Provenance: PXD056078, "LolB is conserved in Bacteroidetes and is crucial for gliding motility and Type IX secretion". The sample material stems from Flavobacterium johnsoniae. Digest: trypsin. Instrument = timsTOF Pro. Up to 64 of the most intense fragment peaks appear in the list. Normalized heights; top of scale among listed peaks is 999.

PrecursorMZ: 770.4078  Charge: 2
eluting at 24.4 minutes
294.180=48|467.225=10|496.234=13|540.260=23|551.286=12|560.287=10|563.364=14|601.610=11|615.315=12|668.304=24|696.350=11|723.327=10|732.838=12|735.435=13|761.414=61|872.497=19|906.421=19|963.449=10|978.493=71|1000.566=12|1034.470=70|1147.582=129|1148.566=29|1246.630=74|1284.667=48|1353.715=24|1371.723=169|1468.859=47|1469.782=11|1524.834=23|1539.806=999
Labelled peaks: 1539.806 -> parent | 1371.723 -> y12 | 1147.582 -> b11 | 1246.630 -> b12 | 1034.470 -> b10 | 761.414 -> parent-H2O^2 | 294.180 -> y2 | 1284.667 -> y11 | 668.304 -> b6 | 1353.715 -> y12-H2O | 540.260 -> b5 | 906.421 -> b8 | 872.497 -> y8 | 563.364 -> y5 | 735.435 -> y7 | 1000.566 -> y9 | 615.315 -> b12-NH3^2
Best match: APSHFQHTAGLVFK (secure, 99%)
Molecular formula: C72H106N20O18 | Calculated monoisotopic mass: 1538.7994 Da | Precursor mass error: +1.1 ppm | Matched intensity: 86% | Cleavages seen: 10 of 13 | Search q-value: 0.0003 | Residues whose order the peaks leave open: A1-P2, H4-F5, F13-K14